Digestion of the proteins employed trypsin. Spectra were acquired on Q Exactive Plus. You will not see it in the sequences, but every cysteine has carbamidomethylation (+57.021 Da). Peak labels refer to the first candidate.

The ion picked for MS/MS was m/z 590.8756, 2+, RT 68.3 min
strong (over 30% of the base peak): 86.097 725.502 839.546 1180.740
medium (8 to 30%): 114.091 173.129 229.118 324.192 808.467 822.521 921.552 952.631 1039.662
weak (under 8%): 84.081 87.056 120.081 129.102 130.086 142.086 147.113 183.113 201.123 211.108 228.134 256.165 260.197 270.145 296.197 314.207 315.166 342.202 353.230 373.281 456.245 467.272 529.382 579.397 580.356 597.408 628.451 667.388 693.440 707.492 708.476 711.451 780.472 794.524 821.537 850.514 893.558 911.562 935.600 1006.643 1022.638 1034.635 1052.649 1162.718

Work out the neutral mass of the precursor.
The expression (m/z − 1.00728) × 2 evaluates to 1179.737 Da.

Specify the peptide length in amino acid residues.
10 residues long.

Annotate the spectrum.
y1+ +K (147.113) | y2+ +L (260.197) | y3+ +I (373.281) | y4+ +R (529.382) | y5+ +V (628.451) | y6+ +P (725.502) | y7+ +N (839.546) | y8+ +L (952.631) | y9+ +S (1039.662) | b1+ +(+42.01)-V (142.086) | b2+ +S (229.118) | b3+ +L (342.202) | b4+ +N (456.245) | b7+ +PVR (808.467) | b8+ +I (921.552) | b9+ +L (1034.635) | y1-H2O+ (129.102) | y1-NH3+ (130.086) | y6-NH3+ (708.476) | y7-NH3+ (822.521) | y8-NH3+ (935.600) | y9-NH3+ (1022.638) | b2-H2O+ (211.108) | b3-H2O+ (324.192) | a1+ (114.091) | a2+ (201.123) | a3+ (314.207) | a7+ (780.472) | a8+ (893.558) | a9+ (1006.643) | precursor+ (1180.740) | internal-LN (228.134) | internal-SLN (315.166) | internal-PVR (353.230) | internal-NPVR (467.272) | internal-PVRIL (579.397) | K-NH3 immonium (84.081) | L/I immonium (86.097) | N immonium (87.056)

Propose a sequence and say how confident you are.
(+42.01)-VSLNPVRILK (prob. 99%)

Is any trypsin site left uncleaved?
Missed sites: 1, after R7.